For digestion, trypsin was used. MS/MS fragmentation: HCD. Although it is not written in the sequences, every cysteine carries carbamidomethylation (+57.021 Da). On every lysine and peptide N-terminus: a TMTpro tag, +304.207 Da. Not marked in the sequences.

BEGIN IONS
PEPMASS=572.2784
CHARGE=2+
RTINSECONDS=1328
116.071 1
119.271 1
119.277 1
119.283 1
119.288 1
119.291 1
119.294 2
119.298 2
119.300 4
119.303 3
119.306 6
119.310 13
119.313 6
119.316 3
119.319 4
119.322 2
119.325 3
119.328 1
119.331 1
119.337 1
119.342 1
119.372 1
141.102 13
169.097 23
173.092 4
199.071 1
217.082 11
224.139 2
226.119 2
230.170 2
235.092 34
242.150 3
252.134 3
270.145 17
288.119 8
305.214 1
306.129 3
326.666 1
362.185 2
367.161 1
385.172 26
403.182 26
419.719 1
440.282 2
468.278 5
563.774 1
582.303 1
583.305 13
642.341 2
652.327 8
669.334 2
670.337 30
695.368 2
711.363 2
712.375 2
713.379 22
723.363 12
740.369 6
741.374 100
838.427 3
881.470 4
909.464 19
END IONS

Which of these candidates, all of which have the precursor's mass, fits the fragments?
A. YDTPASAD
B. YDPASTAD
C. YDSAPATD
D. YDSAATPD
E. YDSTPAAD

The peptide is YDSAPATD (C). Compare the matched b and y ions: 2 for A, 4 for B, 9 for C, 5 for D and 3 for E.

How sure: 0.99
Marked peaks: 235.092 (y2 +TD) | 306.129 (y3 +A) | 403.182 (y4 +P) | 468.278 (b1 +Y) | 583.305 (b2 +D) | 670.337 (b3 +S) | 741.374 (b4 +A) | 838.427 (b5 +P) | 909.464 (b6 +A) | 217.082 (y2-H2O) | 288.119 (y3-H2O) | 385.172 (y4-H2O) | 652.327 (b3-H2O) | 723.363 (b4-H2O) | 440.282 (a1) | 642.341 (a3) | 713.379 (a4) | 881.470 (a6) | 141.102 (internal AP-CO) | 169.097 (internal AP) | 173.092 (internal AT) | 252.134 (internal PAT-H2O) | 270.145 (internal PAT) | 305.214 (intact tag)